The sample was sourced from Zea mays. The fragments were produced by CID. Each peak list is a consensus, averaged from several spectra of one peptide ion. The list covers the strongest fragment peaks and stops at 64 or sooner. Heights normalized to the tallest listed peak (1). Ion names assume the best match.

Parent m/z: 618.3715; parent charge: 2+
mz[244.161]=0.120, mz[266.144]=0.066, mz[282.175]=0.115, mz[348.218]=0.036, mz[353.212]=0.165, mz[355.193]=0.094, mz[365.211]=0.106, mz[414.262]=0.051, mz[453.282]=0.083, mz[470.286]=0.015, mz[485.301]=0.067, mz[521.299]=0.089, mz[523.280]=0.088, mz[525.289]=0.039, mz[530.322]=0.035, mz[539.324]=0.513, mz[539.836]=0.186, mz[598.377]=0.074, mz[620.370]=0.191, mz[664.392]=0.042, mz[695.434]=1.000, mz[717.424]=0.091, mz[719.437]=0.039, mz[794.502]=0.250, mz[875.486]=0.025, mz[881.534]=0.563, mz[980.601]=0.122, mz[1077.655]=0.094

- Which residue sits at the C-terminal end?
  That is lysine (K).

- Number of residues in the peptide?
  A total of 13 residues.

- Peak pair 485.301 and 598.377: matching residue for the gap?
  Spacing 113.076 -> leucine or isoleucine (L/I), residue mass 113.084.

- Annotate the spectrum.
  244.16  y2+
282.18  int(PLA)
348.22  y7++
353.21  int(PLAA)
355.19  b4+
414.26  y4+
485.30  y5+
523.28  b6-H2O+
530.32  y11-H2O++
539.32  y11++
598.38  y6+
695.43  y7+
794.50  y8+
875.49  b10-H2O+
881.53  y9+
980.60  y10+
1077.66  y11+

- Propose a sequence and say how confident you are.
  ASPVSVPLAAVPK, probability 0.99